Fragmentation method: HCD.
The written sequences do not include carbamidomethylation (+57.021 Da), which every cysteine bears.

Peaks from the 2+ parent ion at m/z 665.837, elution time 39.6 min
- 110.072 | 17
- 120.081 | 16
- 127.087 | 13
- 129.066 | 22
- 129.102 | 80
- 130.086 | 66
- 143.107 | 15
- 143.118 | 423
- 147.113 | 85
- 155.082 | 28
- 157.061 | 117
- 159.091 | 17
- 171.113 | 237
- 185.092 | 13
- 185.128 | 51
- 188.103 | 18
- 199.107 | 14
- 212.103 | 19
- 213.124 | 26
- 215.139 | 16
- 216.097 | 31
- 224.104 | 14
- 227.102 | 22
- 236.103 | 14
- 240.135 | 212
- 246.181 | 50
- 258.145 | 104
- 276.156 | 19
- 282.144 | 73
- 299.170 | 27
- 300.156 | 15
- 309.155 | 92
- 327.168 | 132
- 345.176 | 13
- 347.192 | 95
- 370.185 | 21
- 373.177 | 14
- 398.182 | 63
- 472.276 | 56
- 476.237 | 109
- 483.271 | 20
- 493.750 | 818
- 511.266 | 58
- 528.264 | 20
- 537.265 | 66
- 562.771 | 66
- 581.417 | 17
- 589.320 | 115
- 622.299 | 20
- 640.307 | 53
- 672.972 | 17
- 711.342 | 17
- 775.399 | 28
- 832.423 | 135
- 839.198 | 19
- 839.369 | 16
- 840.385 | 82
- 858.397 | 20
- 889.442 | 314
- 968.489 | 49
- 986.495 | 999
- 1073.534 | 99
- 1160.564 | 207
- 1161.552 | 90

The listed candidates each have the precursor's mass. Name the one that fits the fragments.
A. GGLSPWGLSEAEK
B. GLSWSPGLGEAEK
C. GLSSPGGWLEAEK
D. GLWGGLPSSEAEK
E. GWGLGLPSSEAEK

Choice C (GLSSPGGWLEAEK).

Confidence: high
Peaks accounted for:
ion	m/z
int PG-CO	127.087
y1-H2O	129.102
y1-NH3	130.086
a2	143.118
y1	147.113
int PG	155.082
W immonium	159.091
b2	171.113
int SP	185.092
int PGG	212.103
b3-H2O	240.135
b3	258.145
y2	276.156
b4-H2O	327.168
b4	345.176
y3	347.192
int PGGW	398.182
y4	476.237
y9++	493.750
int PGGWL	511.266
y10-H2O++	528.264
y10++	537.265
y5	589.320
int PGGWLE	640.307
y6	775.399
y7	832.423
y8	889.442
y9-H2O	968.489
y9	986.495
y10	1073.534
y11	1160.564